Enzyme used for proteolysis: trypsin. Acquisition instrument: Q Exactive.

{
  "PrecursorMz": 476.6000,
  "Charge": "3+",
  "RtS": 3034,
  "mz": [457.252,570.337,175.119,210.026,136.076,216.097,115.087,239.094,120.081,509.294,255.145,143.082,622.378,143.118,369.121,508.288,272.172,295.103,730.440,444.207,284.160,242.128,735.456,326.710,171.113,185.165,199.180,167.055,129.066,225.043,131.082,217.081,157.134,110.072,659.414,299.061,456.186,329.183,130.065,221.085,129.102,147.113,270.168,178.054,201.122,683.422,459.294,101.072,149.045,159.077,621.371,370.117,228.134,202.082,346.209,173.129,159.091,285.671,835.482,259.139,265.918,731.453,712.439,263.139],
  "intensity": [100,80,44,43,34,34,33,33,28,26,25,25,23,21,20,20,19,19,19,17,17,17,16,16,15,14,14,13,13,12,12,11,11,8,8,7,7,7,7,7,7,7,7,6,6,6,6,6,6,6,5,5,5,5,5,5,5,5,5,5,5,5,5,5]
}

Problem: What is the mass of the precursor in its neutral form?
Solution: In daltons, 1426.778, from (m/z − 1.00728) × 3.

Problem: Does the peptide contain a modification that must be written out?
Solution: No.

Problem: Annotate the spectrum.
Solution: 175.119 = y_1; 272.172 = y_2; 457.252 = y_4; 570.337 = y_5; 285.671 = y_5^2+; 683.422 = y_6; 228.134 = b_2; 444.207 = b_4; 255.145 = y_2-NH3; 101.072 = Imm-Q

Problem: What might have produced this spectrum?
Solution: INSELSTILGQPR
Reliability: confident
Other candidates: nothing close

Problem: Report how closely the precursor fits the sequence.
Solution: m/z (calc) = 476.5999; error = +0.1 ppm.

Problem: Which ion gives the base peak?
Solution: m/z 457.252 is labelled y_4, which refers to the last 4 residues (GQPR), charge 1+.

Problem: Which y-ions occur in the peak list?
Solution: y1, y2, y4, y5 and y6.